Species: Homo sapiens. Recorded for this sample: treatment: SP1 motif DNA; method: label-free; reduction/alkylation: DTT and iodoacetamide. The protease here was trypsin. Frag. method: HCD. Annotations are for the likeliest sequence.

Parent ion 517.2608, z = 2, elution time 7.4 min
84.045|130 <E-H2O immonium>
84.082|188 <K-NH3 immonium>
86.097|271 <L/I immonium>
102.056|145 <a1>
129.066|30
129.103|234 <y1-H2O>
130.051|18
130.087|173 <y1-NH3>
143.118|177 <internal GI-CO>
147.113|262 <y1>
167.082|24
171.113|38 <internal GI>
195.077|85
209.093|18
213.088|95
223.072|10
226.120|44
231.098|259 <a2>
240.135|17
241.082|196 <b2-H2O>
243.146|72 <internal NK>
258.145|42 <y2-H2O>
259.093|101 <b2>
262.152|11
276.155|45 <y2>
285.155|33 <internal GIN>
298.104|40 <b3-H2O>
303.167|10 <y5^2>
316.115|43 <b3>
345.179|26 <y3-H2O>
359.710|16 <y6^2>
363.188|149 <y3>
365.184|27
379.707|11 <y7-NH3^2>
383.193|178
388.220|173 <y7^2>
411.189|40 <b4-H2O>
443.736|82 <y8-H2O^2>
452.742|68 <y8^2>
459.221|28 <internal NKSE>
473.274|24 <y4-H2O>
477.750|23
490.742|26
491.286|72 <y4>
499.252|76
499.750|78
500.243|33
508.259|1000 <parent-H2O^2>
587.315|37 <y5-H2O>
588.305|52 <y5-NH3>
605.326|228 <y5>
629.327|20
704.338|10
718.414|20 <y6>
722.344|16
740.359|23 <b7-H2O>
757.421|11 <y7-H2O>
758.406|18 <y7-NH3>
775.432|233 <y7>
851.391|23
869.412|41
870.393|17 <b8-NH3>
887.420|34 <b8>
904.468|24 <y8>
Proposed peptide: EEGINKSEK, 0.99
Modifications: none | Theoretical neutral mass: 1032.5088 Da | Explained intensity: 84% | Source protein: Poly [ADP-ribose] polymerase 1 (PARP1, P09874) | Measured neutral mass: 1032.507 Da | Order not fixed by the main ion series: none